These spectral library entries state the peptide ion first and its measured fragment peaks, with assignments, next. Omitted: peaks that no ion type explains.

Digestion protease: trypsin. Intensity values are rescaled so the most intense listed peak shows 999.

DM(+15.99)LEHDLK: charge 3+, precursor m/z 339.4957
74.061 97 y(1)++
84.045 112 immonium E-H2O
84.081 759 immonium K-NH3
86.097 503 immonium L/I
88.040 116 a(1)+
102.055 72 immonium E
110.072 374 immonium H
129.102 999 y(1)-H2O+
130.086 334 y(1)-NH3+
147.113 413 y(1)+
260.197 197 y(2)+
312.159 82 y(5)-H2O++
318.162 28 precursor-CH4SO+++
375.221 40 y(3)+
377.706 27 y(6)++
495.217 30 int(LEHD)
512.282 35 y(4)+
Posterior probability: 98%

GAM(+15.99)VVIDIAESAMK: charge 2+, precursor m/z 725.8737
84.045 289 immonium E-H2O
276.102 999 b(3)+
278.154 189 y(2)+
347.174 348 a(4)+
349.191 190 y(3)+
375.171 567 b(4)+
474.239 481 b(5)+
565.267 289 y(5)+
587.323 289 b(6)+
864.406 347 y(8)+
977.492 809 y(9)+
1076.560 694 y(10)+
1175.639 752 y(11)+
1258.669 131 y(12)-CH4SO+
Posterior probability: 99%

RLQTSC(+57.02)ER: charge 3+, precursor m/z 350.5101
84.045 497 immonium E-H2O
175.119 121 y(1)+
270.193 973 b(2)+
304.163 248 y(2)+
398.249 215 b(3)+
464.193 999 y(3)+
481.287 126 b(4)-H2O+
551.225 588 y(4)+
Posterior probability: 99%